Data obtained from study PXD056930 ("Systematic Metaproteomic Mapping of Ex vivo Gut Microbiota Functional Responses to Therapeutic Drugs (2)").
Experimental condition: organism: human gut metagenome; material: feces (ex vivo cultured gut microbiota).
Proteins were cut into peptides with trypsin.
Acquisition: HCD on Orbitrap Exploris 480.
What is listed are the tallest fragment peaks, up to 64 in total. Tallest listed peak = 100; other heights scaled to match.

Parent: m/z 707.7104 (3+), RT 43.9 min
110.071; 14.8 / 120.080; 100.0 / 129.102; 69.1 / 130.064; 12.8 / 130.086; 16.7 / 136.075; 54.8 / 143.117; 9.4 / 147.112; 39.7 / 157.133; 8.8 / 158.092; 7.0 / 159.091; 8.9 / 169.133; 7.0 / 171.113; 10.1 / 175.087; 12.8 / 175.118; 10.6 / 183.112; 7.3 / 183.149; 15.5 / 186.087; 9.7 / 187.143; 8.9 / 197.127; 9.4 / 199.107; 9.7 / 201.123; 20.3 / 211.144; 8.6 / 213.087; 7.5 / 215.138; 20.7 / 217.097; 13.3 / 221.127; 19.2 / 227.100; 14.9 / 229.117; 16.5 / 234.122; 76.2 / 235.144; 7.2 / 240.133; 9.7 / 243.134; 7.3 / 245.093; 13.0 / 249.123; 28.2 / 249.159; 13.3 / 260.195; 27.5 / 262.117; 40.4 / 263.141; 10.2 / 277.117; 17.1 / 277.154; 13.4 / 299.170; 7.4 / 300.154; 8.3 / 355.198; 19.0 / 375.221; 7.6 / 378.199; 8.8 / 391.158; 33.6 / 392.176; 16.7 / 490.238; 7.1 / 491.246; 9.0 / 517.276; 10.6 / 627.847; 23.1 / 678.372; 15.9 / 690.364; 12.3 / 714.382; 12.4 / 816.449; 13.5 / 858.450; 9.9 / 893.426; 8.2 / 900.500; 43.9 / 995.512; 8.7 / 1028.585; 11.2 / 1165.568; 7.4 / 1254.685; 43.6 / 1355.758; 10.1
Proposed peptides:
#1 NFEVYLTPEKPITVDDLK | 0.99
Modifications: none; Elemental formula: C98H153N21O31; Theoretical neutral mass: 2120.1041 Da; Share of listed intensity explained: 75%; Residues whose order the peaks leave open: N1-F2, V4-L6, P8-E9, P11-I12, T13-D15
Fragment ions: imm F 120.08, y1-H2O 129.10, y1-NH3 130.09, imm Y 136.08, y1 147.11, internal TP-CO 171.11, internal TV-H2O 183.11, internal PI-CO 183.15, internal LT-CO 187.14, internal LT-H2O 197.13, internal TP 199.11, internal TV 201.12, internal PI 211.14, internal LT 215.14, internal PE 227.10, internal EV 229.12, a2 234.12, b2-NH3 245.09, internal FE-CO 249.12, internal YL-CO 249.16, y2 260.20, b2 262.12, internal FE 277.12, internal YL 277.15, internal PEK 355.20, y3 375.22, internal YLT 378.20, b3 391.16, y11^2 627.85, y12^2 678.37, y6 690.36, y8 900.50, y17-NH3^2 995.51, y9 1028.59, y11 1254.69